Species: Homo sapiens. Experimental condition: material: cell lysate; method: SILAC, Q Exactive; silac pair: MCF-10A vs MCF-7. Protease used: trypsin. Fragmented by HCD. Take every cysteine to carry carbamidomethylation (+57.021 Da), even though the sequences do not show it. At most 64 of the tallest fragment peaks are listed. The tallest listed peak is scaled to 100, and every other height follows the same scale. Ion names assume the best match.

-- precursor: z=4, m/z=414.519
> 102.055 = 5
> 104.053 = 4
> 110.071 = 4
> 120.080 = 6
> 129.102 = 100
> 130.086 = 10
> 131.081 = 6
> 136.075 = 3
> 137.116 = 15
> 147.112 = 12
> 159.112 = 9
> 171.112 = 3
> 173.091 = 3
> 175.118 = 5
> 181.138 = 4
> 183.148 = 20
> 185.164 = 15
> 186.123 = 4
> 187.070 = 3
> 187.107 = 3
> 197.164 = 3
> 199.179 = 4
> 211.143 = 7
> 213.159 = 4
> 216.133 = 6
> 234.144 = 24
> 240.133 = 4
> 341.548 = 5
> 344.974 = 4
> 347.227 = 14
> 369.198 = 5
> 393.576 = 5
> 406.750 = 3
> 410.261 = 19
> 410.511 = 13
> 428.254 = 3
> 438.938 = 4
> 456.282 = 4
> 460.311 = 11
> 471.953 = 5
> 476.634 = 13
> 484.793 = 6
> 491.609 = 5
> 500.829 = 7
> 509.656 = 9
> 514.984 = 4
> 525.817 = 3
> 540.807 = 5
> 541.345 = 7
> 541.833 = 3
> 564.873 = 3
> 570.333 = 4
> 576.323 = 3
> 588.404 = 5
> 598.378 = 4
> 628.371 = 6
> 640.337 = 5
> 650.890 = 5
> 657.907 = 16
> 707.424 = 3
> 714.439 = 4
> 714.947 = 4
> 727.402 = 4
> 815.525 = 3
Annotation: imm(E) = 102.055, y1-H2O = 129.102, y1-NH3 = 130.086, y1 = 147.112, b2-NH3 = 211.143, y2-H2O = 216.133, y2 = 234.144, y3 = 347.227, parent-NH3^4 = 410.261, parent-NH3^4 13C = 410.511, y12^3 = 438.938, y4 = 460.311, y13^3 = 476.634, y9^2 = 500.829, y14^3 = 509.656, b10-NH3^2 = 525.817, y10^2 = 564.873, y5 = 588.404, b11^2 = 598.378, y12^2 = 657.907, y7 = 815.525
Peptide call: KVLGEKGKNIKIISK
Est. probability: 99%
Mods: none
Molecular formula: C75H139N21O20
Explained intensity: 56%
Cleavages seen: 11 of 14
Source protein: Pyruvate kinase PKM (PKM, P14618)
Taxon: Homo sapiens
Precursor neutral mass: 1654.047 Da
Residues whose order the peaks leave open: G4-E5, G7-K8, N9-I10